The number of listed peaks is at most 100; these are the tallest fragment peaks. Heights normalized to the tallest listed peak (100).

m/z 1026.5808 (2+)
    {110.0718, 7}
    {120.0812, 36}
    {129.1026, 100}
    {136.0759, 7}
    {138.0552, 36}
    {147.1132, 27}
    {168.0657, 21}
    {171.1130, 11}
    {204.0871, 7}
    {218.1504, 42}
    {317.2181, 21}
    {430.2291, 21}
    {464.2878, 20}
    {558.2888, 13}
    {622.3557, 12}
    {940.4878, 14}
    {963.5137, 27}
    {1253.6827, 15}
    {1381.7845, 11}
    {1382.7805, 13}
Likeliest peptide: ATKEQLKTVLGNFSAFVAK
Reliability: 99%
Modifications: none
Chemical formula: C94H154N24O27
Error: +2.7 ppm
Matched intensity: 77%
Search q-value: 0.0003
From protein: Albumin (ALB, P35747)
Labelled peaks: y1 +K = 147.1132; y2 +A = 218.1504; y3 +V = 317.2181; y4 +F = 464.2878; y6 +SA = 622.3557; y9 +GNF = 940.4878; y12 +TVL = 1253.6827; y13 +K = 1381.7845; b4 = 430.2291; b5 +Q = 558.2888; y1-H2O = 129.1026; internal LG = 171.1130; F immonium = 120.0812; y13 13C = 1382.7805

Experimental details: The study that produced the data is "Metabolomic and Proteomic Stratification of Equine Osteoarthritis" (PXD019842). Organism(s): Equus caballus. Conditions of this sample: material: synovial fluid; extract: native (no depletion). Protease: trypsin. Instrument | Q Exactive.